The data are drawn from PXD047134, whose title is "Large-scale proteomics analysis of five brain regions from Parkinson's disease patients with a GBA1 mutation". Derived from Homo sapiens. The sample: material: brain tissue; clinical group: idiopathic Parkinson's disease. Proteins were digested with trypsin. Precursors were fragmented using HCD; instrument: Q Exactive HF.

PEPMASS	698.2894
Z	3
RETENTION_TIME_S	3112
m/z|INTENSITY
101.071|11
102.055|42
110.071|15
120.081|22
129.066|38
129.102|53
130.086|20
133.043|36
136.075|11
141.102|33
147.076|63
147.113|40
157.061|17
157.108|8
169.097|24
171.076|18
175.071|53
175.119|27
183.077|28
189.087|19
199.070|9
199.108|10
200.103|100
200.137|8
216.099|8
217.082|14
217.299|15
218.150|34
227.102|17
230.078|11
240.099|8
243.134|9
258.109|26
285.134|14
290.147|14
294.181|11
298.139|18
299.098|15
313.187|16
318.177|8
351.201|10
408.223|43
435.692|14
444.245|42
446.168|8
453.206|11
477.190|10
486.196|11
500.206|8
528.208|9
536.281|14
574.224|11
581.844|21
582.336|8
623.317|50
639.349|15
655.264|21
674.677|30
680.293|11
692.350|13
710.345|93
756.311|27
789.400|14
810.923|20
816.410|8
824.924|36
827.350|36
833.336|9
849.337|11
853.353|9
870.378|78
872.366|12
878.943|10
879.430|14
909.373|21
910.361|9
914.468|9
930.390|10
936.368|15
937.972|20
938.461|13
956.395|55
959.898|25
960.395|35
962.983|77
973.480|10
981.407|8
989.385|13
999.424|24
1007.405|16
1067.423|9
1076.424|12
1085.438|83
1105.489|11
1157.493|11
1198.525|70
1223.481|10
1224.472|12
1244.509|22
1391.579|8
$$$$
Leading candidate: SSTSSDHFSASEC[+57.0215]SSQGGFK (confidence 0.99)
Modified residues: carbamidomethylation on C13
Theoretical neutral mass: 2091.8440 Da
Matched intensity: 42%
Bond coverage: 15 of 19
Species: Homo sapiens
Residues the ladder does not order: S4-H7
Marked peaks:
ion	m/z
Q immonium	101.071
E immonium	102.055
H immonium	110.071
F immonium	120.081
y1-H2O	129.102
y1-NH3	130.086
C(cam) immonium	133.043
a2	147.076
y1	147.113
b2-H2O	157.061
b2	175.071
b3-H2O	258.109
y2	294.181
y3	351.201
y4	408.223
y8²⁺	435.692
y5	536.281
y6	623.317
y7	710.345
y14-NH3²⁺	756.311
b8	849.337
y8-NH3	853.353
y8	870.378
y17²⁺	909.373
b9	936.368
y18²⁺	959.898
y18²⁺ isotope	960.395
y9-H2O	981.407
y9	999.424
b10	1007.405
b11-H2O	1076.424
y11	1157.493
b12	1223.481
y12	1244.509
y13	1391.579